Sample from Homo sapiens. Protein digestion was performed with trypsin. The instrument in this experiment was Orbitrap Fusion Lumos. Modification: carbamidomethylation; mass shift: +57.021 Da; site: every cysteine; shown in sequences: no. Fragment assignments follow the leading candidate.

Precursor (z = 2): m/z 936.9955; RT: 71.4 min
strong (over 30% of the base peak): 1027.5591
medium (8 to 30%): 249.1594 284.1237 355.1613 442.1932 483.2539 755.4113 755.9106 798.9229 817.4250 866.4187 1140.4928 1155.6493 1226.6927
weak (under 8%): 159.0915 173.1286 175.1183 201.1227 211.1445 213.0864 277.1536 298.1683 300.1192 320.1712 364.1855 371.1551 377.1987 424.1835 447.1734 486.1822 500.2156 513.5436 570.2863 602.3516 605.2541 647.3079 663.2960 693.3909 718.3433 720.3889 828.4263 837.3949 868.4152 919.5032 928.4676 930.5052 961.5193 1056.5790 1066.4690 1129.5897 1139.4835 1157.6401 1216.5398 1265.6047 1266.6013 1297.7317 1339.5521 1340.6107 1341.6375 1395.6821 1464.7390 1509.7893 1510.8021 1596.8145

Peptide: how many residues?
A total of 17 residues.

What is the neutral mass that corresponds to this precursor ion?
1871.976 Da, where the mass equals 2 times (m/z − 1.00728).

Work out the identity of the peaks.
int(IS-CO) (173.1286), y1 (175.1183), int(IS) (201.1227), int(PI) (211.1445), int(PD) (213.0864), a2 (249.1594), b2 (277.1536), int(PDA) (284.1237), int(SPD) (300.1192), int(PDAA) (355.1613), b3 (364.1855), int(SPDA) (371.1551), y3 (377.1987), int(PDAAK) (483.2539), b6 (647.3079), b7 (718.3433), y14++ (755.4113), y14++ iso1 (755.9106), y15++ (798.9229), y7 (817.4250), b8-H2O (828.4263), p-NH3++ (928.4676), y8 (930.5052), y9 (1027.5591), b10 (1056.5790), y10 (1155.6493), y11 (1226.6927), y12 (1297.7317), y14 (1509.7893), y14 iso1 (1510.8021), y15 (1596.8145)

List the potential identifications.
#1 YISPDAAKPIPITEAMR - 99%

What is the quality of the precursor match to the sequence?
We calculate m/z 936.9980, so the error is -2.7 ppm.

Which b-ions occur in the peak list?
b2, b3, b6, b7 and b10.